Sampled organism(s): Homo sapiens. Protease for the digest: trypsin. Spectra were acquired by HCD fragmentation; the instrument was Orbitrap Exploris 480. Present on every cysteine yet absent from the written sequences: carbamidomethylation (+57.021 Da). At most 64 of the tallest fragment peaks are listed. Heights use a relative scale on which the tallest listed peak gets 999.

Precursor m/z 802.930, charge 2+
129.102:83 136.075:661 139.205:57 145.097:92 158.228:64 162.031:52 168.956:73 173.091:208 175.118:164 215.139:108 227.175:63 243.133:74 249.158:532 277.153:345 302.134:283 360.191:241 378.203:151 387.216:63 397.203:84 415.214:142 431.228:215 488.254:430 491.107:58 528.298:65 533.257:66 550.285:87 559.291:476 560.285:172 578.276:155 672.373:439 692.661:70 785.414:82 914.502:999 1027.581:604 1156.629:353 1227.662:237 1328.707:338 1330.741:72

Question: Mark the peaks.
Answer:
136.08 immonium Y
145.10 internal TA-CO
173.09 internal TA
175.12 y1+
215.14 internal LT
227.18 internal IL
243.13 internal EI
249.16 a2+
277.15 b2+
302.13 internal TAE
360.19 b3-H2O+
378.20 b3+
415.21 internal LTAE
431.23 y4+
488.25 y5+
550.29 a5+
559.29 y6+
578.28 b5+
672.37 y7+
914.50 y9+
1027.58 y10+
1156.63 y11+
1227.66 y12+
1328.71 y13+

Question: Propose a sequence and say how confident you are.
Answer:
  YLTAEILELAGNAAR | 99%